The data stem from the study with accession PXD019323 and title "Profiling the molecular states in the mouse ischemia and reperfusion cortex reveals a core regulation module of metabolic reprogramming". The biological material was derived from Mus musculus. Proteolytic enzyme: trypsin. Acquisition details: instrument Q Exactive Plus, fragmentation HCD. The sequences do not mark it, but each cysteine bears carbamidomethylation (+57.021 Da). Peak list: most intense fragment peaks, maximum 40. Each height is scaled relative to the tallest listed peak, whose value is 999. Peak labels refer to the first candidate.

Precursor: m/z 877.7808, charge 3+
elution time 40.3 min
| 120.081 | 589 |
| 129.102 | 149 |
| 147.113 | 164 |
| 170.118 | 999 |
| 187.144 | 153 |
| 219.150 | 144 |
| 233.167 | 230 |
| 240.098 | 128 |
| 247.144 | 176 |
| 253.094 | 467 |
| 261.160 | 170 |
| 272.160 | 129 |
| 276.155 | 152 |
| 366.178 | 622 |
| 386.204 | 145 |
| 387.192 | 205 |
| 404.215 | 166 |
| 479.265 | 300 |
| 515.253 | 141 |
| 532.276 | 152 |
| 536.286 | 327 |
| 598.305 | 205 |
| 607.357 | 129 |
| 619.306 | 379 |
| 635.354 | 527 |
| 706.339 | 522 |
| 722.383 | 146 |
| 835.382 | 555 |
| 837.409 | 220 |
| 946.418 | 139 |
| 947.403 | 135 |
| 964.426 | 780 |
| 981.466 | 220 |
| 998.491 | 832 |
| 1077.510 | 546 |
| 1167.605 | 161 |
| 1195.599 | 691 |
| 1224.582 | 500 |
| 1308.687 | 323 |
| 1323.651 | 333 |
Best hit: no peptide assigned